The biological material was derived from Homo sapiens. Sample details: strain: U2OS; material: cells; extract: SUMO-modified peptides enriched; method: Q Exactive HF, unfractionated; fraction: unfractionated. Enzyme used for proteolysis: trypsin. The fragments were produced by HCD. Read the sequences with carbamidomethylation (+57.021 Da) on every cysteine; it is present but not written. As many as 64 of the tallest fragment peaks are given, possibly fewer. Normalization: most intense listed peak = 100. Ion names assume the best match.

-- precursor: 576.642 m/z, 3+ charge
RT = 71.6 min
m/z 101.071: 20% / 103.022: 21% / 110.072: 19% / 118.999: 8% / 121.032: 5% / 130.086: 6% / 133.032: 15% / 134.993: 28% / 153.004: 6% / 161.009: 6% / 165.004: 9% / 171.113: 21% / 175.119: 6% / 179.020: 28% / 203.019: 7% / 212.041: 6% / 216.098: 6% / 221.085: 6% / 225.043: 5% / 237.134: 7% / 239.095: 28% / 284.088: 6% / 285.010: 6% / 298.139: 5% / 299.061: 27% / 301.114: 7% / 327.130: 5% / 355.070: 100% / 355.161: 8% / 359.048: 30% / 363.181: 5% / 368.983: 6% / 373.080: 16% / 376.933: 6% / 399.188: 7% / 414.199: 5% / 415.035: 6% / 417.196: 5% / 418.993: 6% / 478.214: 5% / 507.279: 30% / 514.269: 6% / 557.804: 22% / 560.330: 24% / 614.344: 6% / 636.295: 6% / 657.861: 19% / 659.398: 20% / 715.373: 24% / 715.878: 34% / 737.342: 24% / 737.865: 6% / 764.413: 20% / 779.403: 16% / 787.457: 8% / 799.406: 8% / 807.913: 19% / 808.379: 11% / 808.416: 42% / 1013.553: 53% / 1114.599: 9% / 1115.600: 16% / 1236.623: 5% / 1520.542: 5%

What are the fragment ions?
* 1013.553 = y8+
* 507.279 = y8++
* 560.330 = y4+
* 557.804 = y9++
* 171.113 = b2+
* 659.398 = y5+
* 101.071 = Q immonium
* 807.913 = y14++
* 657.861 = y11++
* 779.403 = y13++
* 1114.599 = y9+
* 799.406 = y14-NH3++
* 787.457 = y6+
* 355.161 = internal PEQ
* 301.114 = internal GQD
* 130.086 = y1-NH3+
* 614.344 = y10++
* 414.199 = b4+
* 417.196 = internal DSLT

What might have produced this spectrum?
#1 LGQDSLTPEQVAWRK (0.99)

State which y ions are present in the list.
y4, y5, y6, y8, y9, y10, y11, y13 and y14.

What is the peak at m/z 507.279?
The ion y8++ accounts for m/z 507.279: the last 8 residues (PEQVAWRK), charge 2+.

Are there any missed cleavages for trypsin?
missed=1; after R14.